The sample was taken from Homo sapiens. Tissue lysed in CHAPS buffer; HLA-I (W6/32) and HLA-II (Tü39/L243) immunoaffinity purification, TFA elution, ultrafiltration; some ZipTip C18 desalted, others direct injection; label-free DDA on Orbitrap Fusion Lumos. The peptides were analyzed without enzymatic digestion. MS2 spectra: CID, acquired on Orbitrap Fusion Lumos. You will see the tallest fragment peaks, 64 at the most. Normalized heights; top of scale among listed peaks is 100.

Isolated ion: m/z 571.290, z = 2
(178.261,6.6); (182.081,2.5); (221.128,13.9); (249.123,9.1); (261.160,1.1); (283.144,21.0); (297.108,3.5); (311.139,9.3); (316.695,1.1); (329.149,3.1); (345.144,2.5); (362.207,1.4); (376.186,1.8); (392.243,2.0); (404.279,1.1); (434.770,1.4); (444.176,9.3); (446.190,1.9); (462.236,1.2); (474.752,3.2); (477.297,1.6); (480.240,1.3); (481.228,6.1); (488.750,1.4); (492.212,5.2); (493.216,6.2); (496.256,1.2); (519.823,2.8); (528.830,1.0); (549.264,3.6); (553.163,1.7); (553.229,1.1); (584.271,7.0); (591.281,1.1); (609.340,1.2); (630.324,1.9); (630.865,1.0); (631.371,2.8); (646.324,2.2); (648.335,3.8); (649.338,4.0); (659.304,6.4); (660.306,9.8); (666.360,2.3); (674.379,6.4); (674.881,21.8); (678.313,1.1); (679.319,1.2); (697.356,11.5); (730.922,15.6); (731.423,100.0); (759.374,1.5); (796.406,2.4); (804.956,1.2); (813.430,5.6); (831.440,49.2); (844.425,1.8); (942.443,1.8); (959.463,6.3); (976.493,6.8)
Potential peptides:
#1 YFGKLGFYF (prob. 99%)
Modifications: none | Theoretical neutral mass: 1140.5644 Da | Matched intensity: 29% | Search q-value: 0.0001 | Protein's organism: Homo sapiens
Peak assignments:
| m/z | ion |
|---|---|
| 831.440 | y(7) |
| 283.144 | a(2) |
| 311.139 | b(2) |
| 976.493 | b(8) |
| 959.463 | b(8)-NH3 |
| 813.430 | b(7) |
| 649.338 | b(6)-NH3 |
| 329.149 | y(2) |
| 796.406 | b(7)-NH3 |
| 666.360 | b(6) |
| 646.324 | y(5) |
| 488.750 | b(8)++ |
| 480.240 | b(8)-NH3++ |
| 609.340 | b(5) |
| 496.256 | b(4) |